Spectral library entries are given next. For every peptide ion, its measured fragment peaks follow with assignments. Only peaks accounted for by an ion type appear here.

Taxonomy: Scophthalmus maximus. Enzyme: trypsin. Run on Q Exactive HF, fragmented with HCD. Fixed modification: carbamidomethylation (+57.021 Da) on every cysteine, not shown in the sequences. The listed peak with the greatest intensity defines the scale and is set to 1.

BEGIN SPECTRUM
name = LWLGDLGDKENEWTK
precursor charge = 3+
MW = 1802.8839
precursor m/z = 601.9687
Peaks
129.102 | 0.15 y_1-H2O
130.086 | 0.09 y_1-NH3
143.119 | 0.03 LG-CO internal
147.112 | 0.15 y_1
159.091 | 0.18 imm. W
171.113 | 0.03 LG internal
230.150 | 0.04 y_2-H2O
248.160 | 0.13 y_2
272.176 | 0.44 a_2
286.138 | 0.12 LGD internal
300.170 | 0.39 b_2
434.239 | 0.06 y_3
553.760 | 0.05 y_9(2+)
610.299 | 0.20 y_10(2+)
659.318 | 0.04 y_5-H2O
667.816 | 0.06 y_11(2+)
677.332 | 0.04 y_5
696.325 | 0.50 y_12(2+)
743.866 | 0.08 y_13-H2O(2+)
752.868 | 1.00 y_13(2+)
806.372 | 0.06 y_6
845.905 | 0.20 y_14(2+)
846.411 | 0.23 y_14(2+) 13C
934.470 | 0.05 y_7
1106.501 | 0.16 y_9
1391.623 | 0.06 y_12
END SPECTRUM
P(correct): 99%